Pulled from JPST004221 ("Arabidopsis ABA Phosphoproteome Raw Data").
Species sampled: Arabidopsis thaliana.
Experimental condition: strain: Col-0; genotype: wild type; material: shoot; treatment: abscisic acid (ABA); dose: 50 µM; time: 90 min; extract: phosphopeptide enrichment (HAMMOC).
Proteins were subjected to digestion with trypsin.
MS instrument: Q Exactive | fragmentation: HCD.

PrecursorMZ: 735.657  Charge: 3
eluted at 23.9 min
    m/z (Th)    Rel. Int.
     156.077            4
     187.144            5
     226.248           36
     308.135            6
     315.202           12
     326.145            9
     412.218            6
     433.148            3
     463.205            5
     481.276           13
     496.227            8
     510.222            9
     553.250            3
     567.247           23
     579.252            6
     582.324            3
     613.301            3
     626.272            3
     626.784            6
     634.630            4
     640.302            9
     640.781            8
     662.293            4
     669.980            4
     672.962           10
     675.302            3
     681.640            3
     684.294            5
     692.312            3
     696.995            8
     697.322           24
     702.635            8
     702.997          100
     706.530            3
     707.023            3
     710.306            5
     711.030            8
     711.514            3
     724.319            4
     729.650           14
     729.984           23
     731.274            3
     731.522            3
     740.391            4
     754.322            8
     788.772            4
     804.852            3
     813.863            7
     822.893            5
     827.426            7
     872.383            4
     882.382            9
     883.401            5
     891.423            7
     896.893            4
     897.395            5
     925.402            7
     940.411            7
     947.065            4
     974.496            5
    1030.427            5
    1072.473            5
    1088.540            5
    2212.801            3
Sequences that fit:
- TSHHYQQHNFSSATPS[+79.9663]PAK (98%)
Calculated monoisotopic mass: 2203.9436 Da
Matched intensity: 65%
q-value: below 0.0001
Stretches of unproven order: T1-S2, S12-T14, P15-S16, P17-K19
Peak labels: precursor-H3PO4+++ = 702.997, b9++ = 567.247, precursor-NH3+++ = 729.984, precursor-H2O+++ = 729.650, y5-H3PO4+ = 481.276, y3+ = 315.202, y17+++ = 672.962, b3+ = 326.145, b8++ = 510.222, b7+ = 882.382, b10++ = 640.781, b6+ = 754.322, y9+ = 925.402, y9-H3PO4+ = 827.426, b14++ = 813.863, y16-H3PO4++ = 891.423, y16++ = 940.411, y5+ = 579.252, b3-H2O+ = 308.135, b4+ = 463.205, y15-H3PO4++ = 822.893, y11-H3PO4+ = 1088.540, y10+ = 1072.473, y10-H3PO4+ = 974.496, b11++ = 684.294, b16-H3PO4++ M+1 = 897.395, y8-H3PO4+ = 740.391, b16-H3PO4++ = 896.893, y12++ = 662.293, y6-H3PO4+ = 582.324, y12-H3PO4++ = 613.301, b14-H2O++ = 804.852, int. PS[+79.9663]PA = 433.148, b5+ = 626.272, b11-H2O++ = 675.302